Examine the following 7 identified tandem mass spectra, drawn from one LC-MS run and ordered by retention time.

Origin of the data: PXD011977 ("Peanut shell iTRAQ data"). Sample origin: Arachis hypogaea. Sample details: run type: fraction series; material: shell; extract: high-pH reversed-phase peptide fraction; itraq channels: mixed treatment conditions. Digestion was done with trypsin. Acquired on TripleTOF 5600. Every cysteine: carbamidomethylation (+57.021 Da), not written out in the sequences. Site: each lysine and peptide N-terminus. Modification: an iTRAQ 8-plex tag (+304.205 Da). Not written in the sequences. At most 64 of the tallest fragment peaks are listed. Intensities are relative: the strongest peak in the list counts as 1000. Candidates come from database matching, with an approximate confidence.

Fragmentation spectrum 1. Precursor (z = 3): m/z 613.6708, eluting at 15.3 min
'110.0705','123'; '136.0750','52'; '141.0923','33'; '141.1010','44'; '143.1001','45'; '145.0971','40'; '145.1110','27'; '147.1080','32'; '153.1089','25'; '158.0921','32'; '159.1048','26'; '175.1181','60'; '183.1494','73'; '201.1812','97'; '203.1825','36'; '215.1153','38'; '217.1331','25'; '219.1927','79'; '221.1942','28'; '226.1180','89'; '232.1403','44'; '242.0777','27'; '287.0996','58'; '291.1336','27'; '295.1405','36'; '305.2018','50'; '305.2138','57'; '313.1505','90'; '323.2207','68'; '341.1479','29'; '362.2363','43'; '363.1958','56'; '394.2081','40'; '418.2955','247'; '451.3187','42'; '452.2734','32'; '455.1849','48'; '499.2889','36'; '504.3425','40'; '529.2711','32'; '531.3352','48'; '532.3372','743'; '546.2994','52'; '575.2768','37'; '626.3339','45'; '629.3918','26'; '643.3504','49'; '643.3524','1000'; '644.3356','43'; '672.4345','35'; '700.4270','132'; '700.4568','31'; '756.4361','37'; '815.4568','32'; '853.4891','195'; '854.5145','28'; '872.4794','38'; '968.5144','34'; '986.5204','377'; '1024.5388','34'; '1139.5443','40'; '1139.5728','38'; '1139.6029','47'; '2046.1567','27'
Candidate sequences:
#1 INPAN(+0.98)GNPLPQSVGR, high, 99%
Peak assignments:
'110.0705','123' <none>; '136.0750','52' <none>; '141.0923','33' <none>; '141.1010','44' <none>; '143.1001','45' <none>; '145.0971','40' <none>; '145.1110','27' <none>; '147.1080','32' <none>; '153.1089','25' <none>; '158.0921','32' <y(1)-NH3>; '159.1048','26' <none>; '175.1181','60' <y(1)>; '183.1494','73' <none>; '201.1812','97' <none>; '203.1825','36' <none>; '215.1153','38' <y(2)-NH3>; '217.1331','25' <none>; '219.1927','79' <none>; '221.1942','28' <none>; '226.1180','89' <internal-PQ>; '232.1403','44' <y(2)>; '242.0777','27' <none>; '287.0996','58' <internal-N(+0.98)GN>; '291.1336','27' <none>; '295.1405','36' <internal-PQS-H2O>; '305.2018','50' <none>; '305.2138','57' <cleaved tag>; '313.1505','90' <internal-PQS>; '323.2207','68' <none>; '341.1479','29' <internal-PAN(+0.98)G>; '362.2363','43' <none>; '363.1958','56' <none>; '394.2081','40' <none>; '418.2955','247' <b(1)>; '451.3187','42' <none>; '452.2734','32' <none>; '455.1849','48' <internal-PAN(+0.98)GN>; '499.2889','36' <none>; '504.3425','40' <a(2)>; '529.2711','32' <y(5)-NH3>; '531.3352','48' <none>; '532.3372','743' <b(2)>; '546.2994','52' <y(5)>; '575.2768','37' <none>; '626.3339','45' <none>; '629.3918','26' <b(3)>; '643.3504','49' <none>; '643.3524','1000' <y(6)>; '644.3356','43' <none>; '672.4345','35' <a(4)>; '700.4270','132' <b(4)>; '700.4568','31' <none>; '756.4361','37' <y(7)>; '815.4568','32' <b(5)>; '853.4891','195' <y(8)>; '854.5145','28' <none>; '872.4794','38' <b(6)>; '968.5144','34' <b(7)-H2O>; '986.5204','377' <b(7)>; '1024.5388','34' <none>; '1139.5443','40' <none>; '1139.5728','38' <y(11)>; '1139.6029','47' <none>; '2046.1567','27' <none>

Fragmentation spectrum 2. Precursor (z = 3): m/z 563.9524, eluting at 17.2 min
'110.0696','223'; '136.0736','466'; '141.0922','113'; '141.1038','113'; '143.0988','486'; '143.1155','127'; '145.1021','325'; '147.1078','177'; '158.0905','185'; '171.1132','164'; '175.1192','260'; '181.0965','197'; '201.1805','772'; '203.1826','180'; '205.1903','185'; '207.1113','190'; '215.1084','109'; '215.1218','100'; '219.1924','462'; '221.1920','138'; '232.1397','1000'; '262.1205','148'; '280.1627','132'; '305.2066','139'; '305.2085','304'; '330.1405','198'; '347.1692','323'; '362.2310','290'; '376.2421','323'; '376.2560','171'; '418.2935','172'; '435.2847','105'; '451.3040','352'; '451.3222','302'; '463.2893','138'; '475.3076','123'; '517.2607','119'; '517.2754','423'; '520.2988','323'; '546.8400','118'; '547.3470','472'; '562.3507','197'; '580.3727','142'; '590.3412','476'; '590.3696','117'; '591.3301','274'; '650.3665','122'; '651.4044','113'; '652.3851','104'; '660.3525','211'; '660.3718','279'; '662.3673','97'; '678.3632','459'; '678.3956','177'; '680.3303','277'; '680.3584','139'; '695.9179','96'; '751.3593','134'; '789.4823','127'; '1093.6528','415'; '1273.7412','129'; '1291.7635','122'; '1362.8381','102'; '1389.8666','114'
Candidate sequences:
#1 ASGASFNAYGLN(+0.98)GR, high, 99%
Peak assignments:
'110.0696','223' <none>; '136.0736','466' <Imm-Y>; '141.0922','113' <none>; '141.1038','113' <none>; '143.0988','486' <none>; '143.1155','127' <none>; '145.1021','325' <none>; '147.1078','177' <none>; '158.0905','185' <y(1)-NH3>; '171.1132','164' <none>; '175.1192','260' <y(1)>; '181.0965','197' <none>; '201.1805','772' <none>; '203.1826','180' <none>; '205.1903','185' <none>; '207.1113','190' <none>; '215.1084','109' <none>; '215.1218','100' <none>; '219.1924','462' <none>; '221.1920','138' <none>; '232.1397','1000' <y(2)>; '262.1205','148' <none>; '280.1627','132' <none>; '305.2066','139' <none>; '305.2085','304' <none>; '330.1405','198' <y(3)-NH3>; '347.1692','323' <y(3)>; '362.2310','290' <none>; '376.2421','323' <none>; '376.2560','171' <b(1)>; '418.2935','172' <none>; '435.2847','105' <a(2)>; '451.3040','352' <none>; '451.3222','302' <none>; '463.2893','138' <b(2)>; '475.3076','123' <none>; '517.2607','119' <none>; '517.2754','423' <y(5)>; '520.2988','323' <b(3)>; '546.8400','118' <none>; '547.3470','472' <none>; '562.3507','197' <none>; '580.3727','142' <none>; '590.3412','476' <none>; '590.3696','117' <none>; '591.3301','274' <b(4)>; '650.3665','122' <none>; '651.4044','113' <none>; '652.3851','104' <none>; '660.3525','211' <b(5)-H2O>; '660.3718','279' <none>; '662.3673','97' <none>; '678.3632','459' <b(5)>; '678.3956','177' <none>; '680.3303','277' <y(6)>; '680.3584','139' <none>; '695.9179','96' <none>; '751.3593','134' <y(7)>; '789.4823','127' <none>; '1093.6528','415' <none>; '1273.7412','129' <none>; '1291.7635','122' <none>; '1362.8381','102' <none>; '1389.8666','114' <none>

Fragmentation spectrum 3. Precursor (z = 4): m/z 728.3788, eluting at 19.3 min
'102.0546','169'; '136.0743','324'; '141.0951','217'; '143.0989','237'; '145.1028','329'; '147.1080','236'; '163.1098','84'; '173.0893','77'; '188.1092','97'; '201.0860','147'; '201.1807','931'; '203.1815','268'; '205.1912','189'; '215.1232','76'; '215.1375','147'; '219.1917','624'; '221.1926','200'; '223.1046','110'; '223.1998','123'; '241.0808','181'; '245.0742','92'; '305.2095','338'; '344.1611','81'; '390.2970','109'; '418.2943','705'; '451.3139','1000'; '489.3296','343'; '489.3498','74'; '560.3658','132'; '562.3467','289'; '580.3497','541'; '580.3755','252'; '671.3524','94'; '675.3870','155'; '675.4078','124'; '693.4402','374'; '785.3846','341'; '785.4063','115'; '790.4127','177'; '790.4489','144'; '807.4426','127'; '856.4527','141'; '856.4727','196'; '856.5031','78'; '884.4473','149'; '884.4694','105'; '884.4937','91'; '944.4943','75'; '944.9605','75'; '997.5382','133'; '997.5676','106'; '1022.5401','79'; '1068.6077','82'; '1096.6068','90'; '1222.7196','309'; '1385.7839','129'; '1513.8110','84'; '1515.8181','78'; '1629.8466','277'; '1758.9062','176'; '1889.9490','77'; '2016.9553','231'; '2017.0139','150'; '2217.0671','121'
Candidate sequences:
#1 LAADDKYEDEEEAELEK via the M+1 peak, high, 99%
Peak assignments:
'102.0546','169' <Imm-E>; '136.0743','324' <Imm-Y>; '141.0951','217' <none>; '143.0989','237' <none>; '145.1028','329' <none>; '147.1080','236' <none>; '163.1098','84' <none>; '173.0893','77' <none>; '188.1092','97' <none>; '201.0860','147' <none>; '201.1807','931' <none>; '203.1815','268' <none>; '205.1912','189' <none>; '215.1232','76' <none>; '215.1375','147' <none>; '219.1917','624' <none>; '221.1926','200' <none>; '223.1046','110' <none>; '223.1998','123' <none>; '241.0808','181' <none>; '245.0742','92' <none>; '305.2095','338' <cleaved tag>; '344.1611','81' <none>; '390.2970','109' <a(1)>; '418.2943','705' <b(1)>; '451.3139','1000' <y(1)>; '489.3296','343' <b(2)>; '489.3498','74' <none>; '560.3658','132' <b(3)>; '562.3467','289' <y(2)-H2O>; '580.3497','541' <y(2)>; '580.3755','252' <none>; '671.3524','94' <none>; '675.3870','155' <none>; '675.4078','124' <b(4)>; '693.4402','374' <y(3)>; '785.3846','341' <none>; '785.4063','115' <none>; '790.4127','177' <b(5)>; '790.4489','144' <none>; '807.4426','127' <none>; '856.4527','141' <none>; '856.4727','196' <none>; '856.5031','78' <none>; '884.4473','149' <none>; '884.4694','105' <none>; '884.4937','91' <none>; '944.4943','75' <none>; '944.9605','75' <none>; '997.5382','133' <none>; '997.5676','106' <none>; '1022.5401','79' <none>; '1068.6077','82' <none>; '1096.6068','90' <none>; '1222.7196','309' <b(6)>; '1385.7839','129' <b(7)>; '1513.8110','84' <none>; '1515.8181','78' <none>; '1629.8466','277' <b(9)>; '1758.9062','176' <b(10)>; '1889.9490','77' <none>; '2016.9553','231' <b(12)>; '2017.0139','150' <none>; '2217.0671','121' <b(14)>

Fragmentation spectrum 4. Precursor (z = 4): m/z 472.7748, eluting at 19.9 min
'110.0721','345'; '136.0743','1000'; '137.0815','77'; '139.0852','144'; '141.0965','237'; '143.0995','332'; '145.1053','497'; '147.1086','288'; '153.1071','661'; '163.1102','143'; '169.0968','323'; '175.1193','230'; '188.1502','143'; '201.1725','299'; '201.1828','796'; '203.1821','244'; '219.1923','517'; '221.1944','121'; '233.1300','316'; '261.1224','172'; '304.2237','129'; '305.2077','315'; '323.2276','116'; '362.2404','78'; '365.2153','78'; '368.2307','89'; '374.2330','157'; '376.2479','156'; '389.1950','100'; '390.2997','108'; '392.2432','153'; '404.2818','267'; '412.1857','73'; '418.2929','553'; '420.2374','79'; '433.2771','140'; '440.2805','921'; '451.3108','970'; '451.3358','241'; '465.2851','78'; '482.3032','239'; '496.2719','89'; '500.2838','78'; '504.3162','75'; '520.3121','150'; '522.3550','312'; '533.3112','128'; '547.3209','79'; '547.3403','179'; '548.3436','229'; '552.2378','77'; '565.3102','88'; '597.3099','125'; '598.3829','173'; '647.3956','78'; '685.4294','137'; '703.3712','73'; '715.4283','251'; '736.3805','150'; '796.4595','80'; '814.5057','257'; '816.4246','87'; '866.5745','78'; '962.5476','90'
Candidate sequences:
#1 IEPAVPYQYAK via the M+1 peak, high, 98%
Peak assignments:
'110.0721','345' <none>; '136.0743','1000' <Imm-Y>; '137.0815','77' <none>; '139.0852','144' <none>; '141.0965','237' <none>; '143.0995','332' <none>; '145.1053','497' <none>; '147.1086','288' <none>; '153.1071','661' <none>; '163.1102','143' <none>; '169.0968','323' <none>; '175.1193','230' <none>; '188.1502','143' <none>; '201.1725','299' <none>; '201.1828','796' <none>; '203.1821','244' <none>; '219.1923','517' <none>; '221.1944','121' <none>; '233.1300','316' <none>; '261.1224','172' <none>; '304.2237','129' <none>; '305.2077','315' <none>; '323.2276','116' <none>; '362.2404','78' <none>; '365.2153','78' <internal-PAVP>; '368.2307','89' <none>; '374.2330','157' <none>; '376.2479','156' <none>; '389.1950','100' <none>; '390.2997','108' <a(1)>; '392.2432','153' <none>; '404.2818','267' <none>; '412.1857','73' <none>; '418.2929','553' <b(1)>; '420.2374','79' <none>; '433.2771','140' <none>; '440.2805','921' <none>; '451.3108','970' <y(1)>; '451.3358','241' <none>; '465.2851','78' <none>; '482.3032','239' <none>; '496.2719','89' <none>; '500.2838','78' <none>; '504.3162','75' <none>; '520.3121','150' <none>; '522.3550','312' <y(2)>; '533.3112','128' <none>; '547.3209','79' <none>; '547.3403','179' <b(2)>; '548.3436','229' <b(2)+i>; '552.2378','77' <none>; '565.3102','88' <none>; '597.3099','125' <none>; '598.3829','173' <none>; '647.3956','78' <none>; '685.4294','137' <y(3)>; '703.3712','73' <none>; '715.4283','251' <b(4)>; '736.3805','150' <none>; '796.4595','80' <y(4)-NH3>; '814.5057','257' <b(5)>; '816.4246','87' <none>; '866.5745','78' <none>; '962.5476','90' <none>

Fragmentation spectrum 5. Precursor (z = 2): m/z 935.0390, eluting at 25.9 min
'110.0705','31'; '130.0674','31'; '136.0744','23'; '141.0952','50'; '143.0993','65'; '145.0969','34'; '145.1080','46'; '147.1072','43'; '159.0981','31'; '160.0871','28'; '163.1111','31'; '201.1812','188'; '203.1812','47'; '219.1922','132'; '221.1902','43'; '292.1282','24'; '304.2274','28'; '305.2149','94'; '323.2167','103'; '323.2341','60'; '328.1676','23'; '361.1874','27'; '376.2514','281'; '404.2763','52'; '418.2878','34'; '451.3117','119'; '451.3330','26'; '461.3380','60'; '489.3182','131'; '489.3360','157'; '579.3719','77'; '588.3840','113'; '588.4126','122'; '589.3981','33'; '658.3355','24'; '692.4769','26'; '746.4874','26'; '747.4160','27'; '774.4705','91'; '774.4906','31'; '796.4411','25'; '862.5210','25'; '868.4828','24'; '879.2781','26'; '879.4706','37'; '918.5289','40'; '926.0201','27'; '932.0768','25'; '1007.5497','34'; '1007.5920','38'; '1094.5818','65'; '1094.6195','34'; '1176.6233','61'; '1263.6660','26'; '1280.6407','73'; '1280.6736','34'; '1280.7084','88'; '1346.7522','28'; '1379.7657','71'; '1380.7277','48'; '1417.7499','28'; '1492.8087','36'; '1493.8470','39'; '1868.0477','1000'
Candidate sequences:
#1 AIVWSGEELGAK via the M+1 peak, high, 99%
Peak assignments:
'110.0705','31' <none>; '130.0674','31' <none>; '136.0744','23' <none>; '141.0952','50' <none>; '143.0993','65' <none>; '145.0969','34' <none>; '145.1080','46' <none>; '147.1072','43' <none>; '159.0981','31' <none>; '160.0871','28' <none>; '163.1111','31' <none>; '201.1812','188' <none>; '203.1812','47' <none>; '219.1922','132' <none>; '221.1902','43' <none>; '292.1282','24' <none>; '304.2274','28' <none>; '305.2149','94' <none>; '323.2167','103' <none>; '323.2341','60' <none>; '328.1676','23' <none>; '361.1874','27' <none>; '376.2514','281' <b(1)>; '404.2763','52' <none>; '418.2878','34' <none>; '451.3117','119' <y(1)>; '451.3330','26' <none>; '461.3380','60' <a(2)>; '489.3182','131' <none>; '489.3360','157' <b(2)>; '579.3719','77' <y(3)>; '588.3840','113' <none>; '588.4126','122' <b(3)>; '589.3981','33' <none>; '658.3355','24' <none>; '692.4769','26' <none>; '746.4874','26' <a(4)>; '747.4160','27' <none>; '774.4705','91' <none>; '774.4906','31' <b(4)>; '796.4411','25' <none>; '862.5210','25' <none>; '868.4828','24' <none>; '879.2781','26' <none>; '879.4706','37' <none>; '918.5289','40' <b(6)>; '926.0201','27' <parent-NH3²⁺>; '932.0768','25' <none>; '1007.5497','34' <y(7)>; '1007.5920','38' <none>; '1094.5818','65' <y(8)>; '1094.6195','34' <none>; '1176.6233','61' <b(8)>; '1263.6660','26' <y(9)-NH3>; '1280.6407','73' <none>; '1280.6736','34' <y(9)>; '1280.7084','88' <none>; '1346.7522','28' <b(10)>; '1379.7657','71' <y(10)>; '1380.7277','48' <none>; '1417.7499','28' <b(11)>; '1492.8087','36' <y(11)>; '1493.8470','39' <none>; '1868.0477','1000' <none>

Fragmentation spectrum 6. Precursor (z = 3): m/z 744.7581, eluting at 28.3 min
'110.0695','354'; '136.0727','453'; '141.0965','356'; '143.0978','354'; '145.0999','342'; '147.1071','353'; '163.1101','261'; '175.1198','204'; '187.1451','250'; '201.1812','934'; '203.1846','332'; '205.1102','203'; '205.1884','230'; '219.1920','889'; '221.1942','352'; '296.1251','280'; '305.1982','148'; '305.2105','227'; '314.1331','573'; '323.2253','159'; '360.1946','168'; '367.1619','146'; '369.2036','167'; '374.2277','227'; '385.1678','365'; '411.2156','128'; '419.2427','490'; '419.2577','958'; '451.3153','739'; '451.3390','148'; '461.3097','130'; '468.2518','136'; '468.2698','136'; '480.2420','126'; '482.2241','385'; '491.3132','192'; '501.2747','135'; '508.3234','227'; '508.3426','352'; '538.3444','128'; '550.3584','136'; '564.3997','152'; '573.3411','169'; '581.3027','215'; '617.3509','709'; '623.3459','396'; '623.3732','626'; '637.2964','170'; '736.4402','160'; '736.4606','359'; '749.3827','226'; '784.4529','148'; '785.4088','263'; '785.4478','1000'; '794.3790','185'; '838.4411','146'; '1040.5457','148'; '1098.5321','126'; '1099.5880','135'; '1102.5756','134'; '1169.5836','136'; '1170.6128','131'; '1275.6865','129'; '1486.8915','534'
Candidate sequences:
#1 NPTPAPTDALTLLN(+0.98)GK, fairly high, 85%
#2 other, very low, 15%
Peak assignments:
'110.0695','354' <none>; '136.0727','453' <none>; '141.0965','356' <none>; '143.0978','354' <none>; '145.0999','342' <none>; '147.1071','353' <none>; '163.1101','261' <none>; '175.1198','204' <none>; '187.1451','250' <none>; '201.1812','934' <none>; '203.1846','332' <none>; '205.1102','203' <none>; '205.1884','230' <none>; '219.1920','889' <none>; '221.1942','352' <none>; '296.1251','280' <none>; '305.1982','148' <none>; '305.2105','227' <none>; '314.1331','573' <none>; '323.2253','159' <none>; '360.1946','168' <none>; '367.1619','146' <none>; '369.2036','167' <none>; '374.2277','227' <none>; '385.1678','365' <none>; '411.2156','128' <none>; '419.2427','490' <none>; '419.2577','958' <b(1)>; '451.3153','739' <y(1)>; '451.3390','148' <none>; '461.3097','130' <none>; '468.2518','136' <none>; '468.2698','136' <none>; '480.2420','126' <none>; '482.2241','385' <internal-PAPTD>; '491.3132','192' <y(2)-NH3>; '501.2747','135' <none>; '508.3234','227' <none>; '508.3426','352' <y(2)>; '538.3444','128' <none>; '550.3584','136' <none>; '564.3997','152' <none>; '573.3411','169' <none>; '581.3027','215' <none>; '617.3509','709' <b(3)>; '623.3459','396' <none>; '623.3732','626' <y(3)>; '637.2964','170' <none>; '736.4402','160' <none>; '736.4606','359' <y(4)>; '749.3827','226' <none>; '784.4529','148' <none>; '785.4088','263' <none>; '785.4478','1000' <b(5)>; '794.3790','185' <none>; '838.4411','146' <none>; '1040.5457','148' <none>; '1098.5321','126' <none>; '1099.5880','135' <none>; '1102.5756','134' <none>; '1169.5836','136' <none>; '1170.6128','131' <none>; '1275.6865','129' <none>; '1486.8915','534' <none>

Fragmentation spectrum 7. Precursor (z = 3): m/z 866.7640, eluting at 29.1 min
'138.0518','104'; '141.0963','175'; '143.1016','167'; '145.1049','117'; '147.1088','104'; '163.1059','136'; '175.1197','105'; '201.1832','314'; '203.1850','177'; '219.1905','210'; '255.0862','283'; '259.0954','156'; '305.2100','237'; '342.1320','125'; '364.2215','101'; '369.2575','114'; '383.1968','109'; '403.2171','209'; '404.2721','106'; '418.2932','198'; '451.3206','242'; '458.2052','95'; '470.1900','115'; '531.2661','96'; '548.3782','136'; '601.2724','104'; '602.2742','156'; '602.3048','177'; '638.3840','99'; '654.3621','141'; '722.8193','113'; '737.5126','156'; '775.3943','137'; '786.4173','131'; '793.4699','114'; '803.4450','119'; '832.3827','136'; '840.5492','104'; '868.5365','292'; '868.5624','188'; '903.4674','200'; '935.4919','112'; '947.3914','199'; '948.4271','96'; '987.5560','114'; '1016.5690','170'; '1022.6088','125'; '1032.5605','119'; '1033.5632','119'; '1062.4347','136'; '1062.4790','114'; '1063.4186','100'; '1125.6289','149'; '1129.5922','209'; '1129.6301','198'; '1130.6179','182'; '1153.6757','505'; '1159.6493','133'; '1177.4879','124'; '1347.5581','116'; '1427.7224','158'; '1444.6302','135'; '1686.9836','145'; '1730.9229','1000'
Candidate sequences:
#1 KMPGMPGIDN(+0.98)DNWEMPR via the M+1 peak, fairly high, 90%
Peak assignments:
'138.0518','104' <none>; '141.0963','175' <none>; '143.1016','167' <none>; '145.1049','117' <none>; '147.1088','104' <none>; '163.1059','136' <none>; '175.1197','105' <y(1)>; '201.1832','314' <none>; '203.1850','177' <none>; '219.1905','210' <none>; '255.0862','283' <none>; '259.0954','156' <none>; '305.2100','237' <none>; '342.1320','125' <none>; '364.2215','101' <none>; '369.2575','114' <b(1)²⁺>; '383.1968','109' <internal-PGID>; '403.2171','209' <y(3)>; '404.2721','106' <none>; '418.2932','198' <none>; '451.3206','242' <none>; '458.2052','95' <none>; '470.1900','115' <none>; '531.2661','96' <none>; '548.3782','136' <none>; '601.2724','104' <none>; '602.2742','156' <none>; '602.3048','177' <none>; '638.3840','99' <none>; '654.3621','141' <b(7)²⁺>; '722.8193','113' <y(12)²⁺>; '737.5126','156' <b(1)>; '775.3943','137' <none>; '786.4173','131' <none>; '793.4699','114' <none>; '803.4450','119' <none>; '832.3827','136' <y(6)>; '840.5492','104' <a(2)>; '868.5365','292' <none>; '868.5624','188' <b(2)>; '903.4674','200' <none>; '935.4919','112' <none>; '947.3914','199' <y(7)>; '948.4271','96' <none>; '987.5560','114' <none>; '1016.5690','170' <none>; '1022.6088','125' <b(4)>; '1032.5605','119' <none>; '1033.5632','119' <none>; '1062.4347','136' <y(8)>; '1062.4790','114' <none>; '1063.4186','100' <none>; '1125.6289','149' <none>; '1129.5922','209' <none>; '1129.6301','198' <none>; '1130.6179','182' <none>; '1153.6757','505' <b(5)>; '1159.6493','133' <none>; '1177.4879','124' <none>; '1347.5581','116' <y(11)>; '1427.7224','158' <none>; '1444.6302','135' <y(12)>; '1686.9836','145' <none>; '1730.9229','1000' <none>